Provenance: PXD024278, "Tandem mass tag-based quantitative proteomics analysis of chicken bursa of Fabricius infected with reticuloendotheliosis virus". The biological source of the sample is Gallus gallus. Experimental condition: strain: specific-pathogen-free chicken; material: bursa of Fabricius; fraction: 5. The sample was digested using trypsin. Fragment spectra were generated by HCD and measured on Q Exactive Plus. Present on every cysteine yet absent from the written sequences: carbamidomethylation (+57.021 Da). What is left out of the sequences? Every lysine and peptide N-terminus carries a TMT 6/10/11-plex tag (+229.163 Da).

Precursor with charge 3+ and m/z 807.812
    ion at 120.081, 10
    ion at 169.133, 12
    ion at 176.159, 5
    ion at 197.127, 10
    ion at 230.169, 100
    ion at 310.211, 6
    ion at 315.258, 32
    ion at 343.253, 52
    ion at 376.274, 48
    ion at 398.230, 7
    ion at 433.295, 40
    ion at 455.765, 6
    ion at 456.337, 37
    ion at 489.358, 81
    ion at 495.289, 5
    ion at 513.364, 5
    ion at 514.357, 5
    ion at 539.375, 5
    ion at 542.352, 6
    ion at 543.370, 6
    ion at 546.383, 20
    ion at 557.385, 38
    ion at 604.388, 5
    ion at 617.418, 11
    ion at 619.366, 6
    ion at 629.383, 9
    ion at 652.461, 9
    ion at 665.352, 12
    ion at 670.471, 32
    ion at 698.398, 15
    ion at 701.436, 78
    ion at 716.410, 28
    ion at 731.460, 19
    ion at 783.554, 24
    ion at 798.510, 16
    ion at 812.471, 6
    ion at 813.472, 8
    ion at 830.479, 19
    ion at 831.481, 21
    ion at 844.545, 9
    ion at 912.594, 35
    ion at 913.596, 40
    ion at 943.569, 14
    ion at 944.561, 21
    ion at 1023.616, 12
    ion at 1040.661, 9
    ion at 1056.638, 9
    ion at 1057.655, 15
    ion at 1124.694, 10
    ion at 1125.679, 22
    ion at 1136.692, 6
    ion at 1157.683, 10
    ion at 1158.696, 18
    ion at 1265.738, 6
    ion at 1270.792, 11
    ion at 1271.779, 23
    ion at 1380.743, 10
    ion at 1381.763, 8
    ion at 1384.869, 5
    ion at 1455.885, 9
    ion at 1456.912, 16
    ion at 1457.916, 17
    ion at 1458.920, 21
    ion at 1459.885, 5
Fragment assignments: nothing assigned
Possible peptides: no peptide assigned
Precursor neutral mass: 2420.414 Da
Seems to contain ions of: ILTLIEPDIK/2 at m/z 807.02, with y1 376.274, b2 456.337, y2 489.358, b3 557.385, y3 604.388, b4 670.471, y4 701.436, b5 783.554, y5 830.479, b6 912.594, y6 943.569